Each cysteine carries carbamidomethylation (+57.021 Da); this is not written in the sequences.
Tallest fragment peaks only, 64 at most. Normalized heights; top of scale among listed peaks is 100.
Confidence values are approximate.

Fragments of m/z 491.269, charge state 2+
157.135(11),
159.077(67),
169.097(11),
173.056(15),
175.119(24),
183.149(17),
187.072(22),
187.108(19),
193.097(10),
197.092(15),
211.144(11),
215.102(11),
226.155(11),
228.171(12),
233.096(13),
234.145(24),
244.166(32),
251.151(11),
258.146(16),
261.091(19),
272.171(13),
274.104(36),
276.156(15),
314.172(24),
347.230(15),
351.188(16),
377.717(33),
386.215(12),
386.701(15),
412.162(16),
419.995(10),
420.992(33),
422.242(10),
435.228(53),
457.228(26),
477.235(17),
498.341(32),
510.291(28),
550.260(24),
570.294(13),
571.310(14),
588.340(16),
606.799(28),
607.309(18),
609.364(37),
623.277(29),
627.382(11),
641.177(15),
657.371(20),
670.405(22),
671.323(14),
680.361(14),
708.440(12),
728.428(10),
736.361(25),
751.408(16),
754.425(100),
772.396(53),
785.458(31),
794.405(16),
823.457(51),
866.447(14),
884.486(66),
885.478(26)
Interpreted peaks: y(2) at 234.15; y(3) at 347.23; y(4) at 510.29; y(5) at 609.36; y(7) at 823.46; b(2) at 159.08; b(3) at 274.10
Peptide: SADVVYISK
Probability: 90%
Monoisotopic mass: 980.5179 Da | Explained intensity: 18% | Bonds covered: 6 of 8 | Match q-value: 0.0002 | Protein match: Putative restriction endonuclease domain-containing protein (aq_037, O66453) | Location: 76-84

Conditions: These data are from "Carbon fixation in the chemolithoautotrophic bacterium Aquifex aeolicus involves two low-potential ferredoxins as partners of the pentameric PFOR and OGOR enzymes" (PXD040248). Source organism: Aquifex aeolicus. Sample details: strain: VF5; material: cells; medium: SME mineral medium with thiosulfate under H2/CO2; time: late exponential phase; extract: total protein extract (5% SDS), S-Trap digestion. Protein digestion was performed with trypsin. Instrument = Q Exactive; fragmentation = HCD.